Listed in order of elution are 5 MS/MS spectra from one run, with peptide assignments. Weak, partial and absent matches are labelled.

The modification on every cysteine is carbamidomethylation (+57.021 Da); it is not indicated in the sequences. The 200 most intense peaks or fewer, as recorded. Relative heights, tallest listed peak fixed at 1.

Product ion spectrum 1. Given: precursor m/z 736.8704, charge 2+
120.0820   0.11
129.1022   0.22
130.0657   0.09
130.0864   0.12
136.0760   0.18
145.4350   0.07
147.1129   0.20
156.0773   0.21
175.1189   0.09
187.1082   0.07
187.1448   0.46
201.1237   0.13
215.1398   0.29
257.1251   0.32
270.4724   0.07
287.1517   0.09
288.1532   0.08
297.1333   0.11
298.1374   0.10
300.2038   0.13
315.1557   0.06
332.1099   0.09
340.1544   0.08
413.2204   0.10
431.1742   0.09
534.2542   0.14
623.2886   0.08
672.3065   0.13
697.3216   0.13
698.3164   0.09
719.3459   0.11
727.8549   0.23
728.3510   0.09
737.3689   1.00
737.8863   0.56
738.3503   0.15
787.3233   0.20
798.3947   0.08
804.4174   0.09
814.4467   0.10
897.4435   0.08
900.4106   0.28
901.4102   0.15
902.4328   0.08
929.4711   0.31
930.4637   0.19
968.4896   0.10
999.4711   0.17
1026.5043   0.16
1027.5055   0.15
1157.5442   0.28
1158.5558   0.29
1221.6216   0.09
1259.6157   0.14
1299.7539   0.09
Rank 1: TLTGTVIDSGDGVTH
Estimated confidence: confident, 99%
Residues whose order the peaks leave open: T1-L2, G4-T5, S9-D11, G12-V13
What each peak is: 156.0773 y1; 187.1448 a2; 215.1398 b2; 257.1251 y2; 413.2204 y4; 672.3065 y7; 727.8549 prec-H2O++; 728.3510 prec-H2O++ iso1; 787.3233 y8; 900.4106 y9; 901.4102 y9 iso1; 999.4711 y10; 1157.5442 y12; 1158.5558 y12 iso1

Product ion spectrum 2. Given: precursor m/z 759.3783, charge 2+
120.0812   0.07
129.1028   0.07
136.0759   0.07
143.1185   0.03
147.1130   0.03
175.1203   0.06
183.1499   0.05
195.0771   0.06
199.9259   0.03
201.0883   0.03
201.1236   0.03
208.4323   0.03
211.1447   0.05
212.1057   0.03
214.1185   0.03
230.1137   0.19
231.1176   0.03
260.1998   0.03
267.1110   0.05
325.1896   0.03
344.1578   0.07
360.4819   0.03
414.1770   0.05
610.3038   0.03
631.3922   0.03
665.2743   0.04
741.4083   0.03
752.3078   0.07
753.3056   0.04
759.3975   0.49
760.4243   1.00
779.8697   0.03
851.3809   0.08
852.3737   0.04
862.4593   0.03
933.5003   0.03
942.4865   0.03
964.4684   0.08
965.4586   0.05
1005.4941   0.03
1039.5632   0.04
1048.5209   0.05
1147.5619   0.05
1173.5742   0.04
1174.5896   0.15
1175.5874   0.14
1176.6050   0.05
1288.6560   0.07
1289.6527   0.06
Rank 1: TQNPIIVSCGWDK
Estimated confidence: confident, 99%
Residues whose order the peaks leave open: T1-Q2, P4-I5, C9-D12
What each peak is: 129.1028 y1-H2O; 147.1130 y1; 212.1057 b2-H2O; 230.1137 b2; 231.1176 b2 iso1; 325.1896 NPI internal; 344.1578 b3; 665.2743 y5; 752.3078 y6; 753.3056 y6 iso1; 851.3809 y7; 964.4684 y8; 1174.5896 y10; 1175.5874 y10 iso1; 1288.6560 y11; 1289.6527 y11 iso1

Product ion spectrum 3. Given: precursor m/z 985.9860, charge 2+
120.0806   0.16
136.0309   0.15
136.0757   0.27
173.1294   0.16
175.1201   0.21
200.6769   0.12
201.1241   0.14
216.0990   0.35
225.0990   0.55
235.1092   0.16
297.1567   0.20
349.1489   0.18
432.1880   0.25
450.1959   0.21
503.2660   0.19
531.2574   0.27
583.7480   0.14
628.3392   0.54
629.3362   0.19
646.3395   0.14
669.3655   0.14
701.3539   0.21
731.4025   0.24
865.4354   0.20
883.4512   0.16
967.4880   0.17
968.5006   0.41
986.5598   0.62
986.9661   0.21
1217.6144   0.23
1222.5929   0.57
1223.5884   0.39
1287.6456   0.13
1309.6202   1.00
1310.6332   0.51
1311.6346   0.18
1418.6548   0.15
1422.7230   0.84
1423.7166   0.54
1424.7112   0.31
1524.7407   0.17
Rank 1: YANTVLSGGTTMFPGIADR
Estimated confidence: fairly confident, 90%
Residues whose order the peaks leave open: Y1-A2, G8-F13, P14-D18
What each peak is: 120.0806 imm(F); 136.0757 imm(Y); 173.1294 TV-CO internal; 175.1201 y1; 201.1241 TV internal; 216.0990 NT internal; 235.1092 b2; 349.1489 b3; 432.1880 b4-H2O; 450.1959 b4; 531.2574 b5-H2O; 628.3392 y6; 1222.5929 y12; 1223.5884 y12 iso1; 1309.6202 y13; 1310.6332 y13 iso1; 1311.6346 y13 iso2; 1422.7230 y14; 1423.7166 y14 iso1; 1424.7112 y14 iso2

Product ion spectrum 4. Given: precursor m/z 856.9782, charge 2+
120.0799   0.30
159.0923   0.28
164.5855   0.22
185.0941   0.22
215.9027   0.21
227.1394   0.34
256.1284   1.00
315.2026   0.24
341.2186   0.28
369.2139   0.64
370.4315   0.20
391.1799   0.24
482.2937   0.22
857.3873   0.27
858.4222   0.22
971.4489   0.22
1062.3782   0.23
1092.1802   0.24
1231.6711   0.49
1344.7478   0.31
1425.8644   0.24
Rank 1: SPAIIFIDELDAIAPK
Estimated confidence: fairly confident, 90%
Residues whose order the peaks leave open: S1-P2, F6-I13, A14-K16
What each peak is: 120.0799 imm(F); 185.0941 b2; 227.1394 y2-NH3; 256.1284 b3; 315.2026 y3; 341.2186 a4; 369.2139 b4; 482.2937 b5; 1231.6711 y11; 1344.7478 y12

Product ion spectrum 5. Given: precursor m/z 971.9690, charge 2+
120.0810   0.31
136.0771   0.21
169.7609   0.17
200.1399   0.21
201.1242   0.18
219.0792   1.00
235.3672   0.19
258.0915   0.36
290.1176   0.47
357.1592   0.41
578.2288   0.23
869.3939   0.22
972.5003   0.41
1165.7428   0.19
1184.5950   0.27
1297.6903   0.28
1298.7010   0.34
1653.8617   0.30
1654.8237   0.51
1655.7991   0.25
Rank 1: M(ox)AAPCVLFFDELDSIAK
Estimated confidence: leaning, 80%
Alternative assignments: none of these - doubtful, 20%
What each peak is: 120.0810 imm(F); 200.1399 y2-H2O; 201.1242 y2-NH3; 219.0792 b2; 258.0915 PC internal; 290.1176 b3; 357.1592 PCV internal; 1184.5950 y10; 1297.6903 y11; 1298.7010 y11 iso1

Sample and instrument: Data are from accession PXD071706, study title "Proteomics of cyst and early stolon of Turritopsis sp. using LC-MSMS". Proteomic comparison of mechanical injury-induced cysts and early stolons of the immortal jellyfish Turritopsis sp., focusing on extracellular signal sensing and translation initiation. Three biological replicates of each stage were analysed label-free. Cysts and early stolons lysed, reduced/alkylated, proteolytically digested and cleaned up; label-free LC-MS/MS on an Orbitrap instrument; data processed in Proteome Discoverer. Experimental condition: organism: Turritopsis sp; material: cyst; treatment: mechanical injury. The peptides come from proteins digested with trypsin. Instrument: LTQ Orbitrap (fragmentation by HCD).